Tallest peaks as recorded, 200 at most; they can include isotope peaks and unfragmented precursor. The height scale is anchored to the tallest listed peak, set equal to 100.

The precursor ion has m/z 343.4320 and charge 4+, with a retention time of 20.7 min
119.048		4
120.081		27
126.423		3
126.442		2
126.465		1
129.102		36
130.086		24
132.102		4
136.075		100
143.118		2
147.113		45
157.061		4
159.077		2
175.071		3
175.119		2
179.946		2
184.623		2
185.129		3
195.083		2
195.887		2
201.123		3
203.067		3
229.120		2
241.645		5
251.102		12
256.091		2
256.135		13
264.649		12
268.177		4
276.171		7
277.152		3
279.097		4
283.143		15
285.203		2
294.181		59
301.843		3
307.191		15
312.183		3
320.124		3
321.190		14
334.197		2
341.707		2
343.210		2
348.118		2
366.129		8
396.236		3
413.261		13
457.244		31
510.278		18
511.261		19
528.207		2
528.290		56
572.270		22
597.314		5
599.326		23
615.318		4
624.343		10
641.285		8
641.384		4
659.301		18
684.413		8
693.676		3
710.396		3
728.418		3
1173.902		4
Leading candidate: KRGADLASDYFK
How sure: 99%
Mods: none
Molecular formula: C61H95N17O19
Calculated mass: 1369.6990 Da
Error: -0.1 ppm
Share of listed intensity explained: 81%
Bonds covered: 9 of 11
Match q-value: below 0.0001
From protein: GTP cyclohydrolase II (SMACR_07018, A0A8S8ZCW7)
Neutral mass: 1369.699 Da
Marked peaks: 136.08 immonium Y, 294.18 y2, 528.29 b5, 147.11 y1, 129.10 y1-H2O, 457.24 y3, 120.08 immonium F, 130.09 y1-NH3, 572.27 y4, 511.26 b5-NH3, 659.30 y5, 510.28 b5-H2O, 321.19 b6++, 413.26 b4, 256.14 b5-NH3++, 264.65 b5++, 251.10 int DY-CO, 624.34 b6-NH3, 366.13 int SDY, 276.17 y2-H2O, 268.18 b2-NH3, 279.10 int DY, 201.12 int DL-CO, 185.13 int LA, 396.24 b4-NH3, 203.07 int SD, 175.07 int SD-CO, 312.18 b6-H2O++, 277.15 y2-NH3, 159.08 int AS, 229.12 int DL, 285.20 b2, 348.12 int SDY-H2O

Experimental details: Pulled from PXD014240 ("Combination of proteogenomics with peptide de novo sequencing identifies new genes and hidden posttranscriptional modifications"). The sample derives from Sordaria macrospora. Recorded for this sample: strain: R19027 (wild type); genotype: wild type; genome: PRJNA391581; material: mycelium; time: 7 days; medium: BMM liquid medium; method: trypsin digestion, pH 8. The proteins were cleaved with trypsin.